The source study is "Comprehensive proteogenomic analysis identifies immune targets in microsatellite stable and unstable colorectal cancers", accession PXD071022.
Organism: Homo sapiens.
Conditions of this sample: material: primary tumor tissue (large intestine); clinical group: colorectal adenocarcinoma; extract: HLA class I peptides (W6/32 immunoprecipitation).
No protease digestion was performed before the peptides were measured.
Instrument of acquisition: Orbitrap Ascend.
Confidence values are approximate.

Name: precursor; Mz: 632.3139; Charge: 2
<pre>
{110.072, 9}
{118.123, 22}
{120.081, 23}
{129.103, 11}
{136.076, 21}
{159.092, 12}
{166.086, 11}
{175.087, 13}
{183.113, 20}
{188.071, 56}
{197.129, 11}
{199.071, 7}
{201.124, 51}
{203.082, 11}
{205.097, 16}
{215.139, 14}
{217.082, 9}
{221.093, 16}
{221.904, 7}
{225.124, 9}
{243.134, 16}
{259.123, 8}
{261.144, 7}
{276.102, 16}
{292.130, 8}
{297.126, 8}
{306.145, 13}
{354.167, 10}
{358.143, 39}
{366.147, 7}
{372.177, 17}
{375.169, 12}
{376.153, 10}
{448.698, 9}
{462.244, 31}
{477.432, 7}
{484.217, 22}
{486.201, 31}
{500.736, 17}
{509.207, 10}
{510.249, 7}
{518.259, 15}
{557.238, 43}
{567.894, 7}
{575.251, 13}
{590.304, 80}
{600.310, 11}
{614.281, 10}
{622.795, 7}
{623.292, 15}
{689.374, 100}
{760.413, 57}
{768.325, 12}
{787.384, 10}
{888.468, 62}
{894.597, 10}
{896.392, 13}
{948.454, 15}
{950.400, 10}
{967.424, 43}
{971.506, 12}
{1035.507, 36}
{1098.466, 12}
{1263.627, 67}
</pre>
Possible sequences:
1) EVM(+15.99)QAVQRTW	99%
Modifications: oxidation on M3 | Calculated monoisotopic mass: 1262.6078 Da | Backbone bonds with an ion: 8 of 9 | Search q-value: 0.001 | Source protein: Tetratricopeptide repeat protein 13 (TTC13, Q8NBP0)
Ion assignments: 205.097 -> y1 | 306.145 -> y2 | 462.244 -> y3 | 590.304 -> y4 | 689.374 -> y5 | 760.413 -> y6 | 888.468 -> y7 | 1035.507 -> y8 | 518.259 -> y8^2 | 376.153 -> b3 | 575.251 -> b5 | 971.506 -> y8-CH4SO | 358.143 -> b3-H2O | 486.201 -> b4-H2O | 557.238 -> b5-H2O | 201.124 -> a2 | 600.310 -> parent-CH4SO^2 | 276.102 -> internal M(+15.99)Q | 375.169 -> internal VM(+15.99)Q | 159.092 -> imm W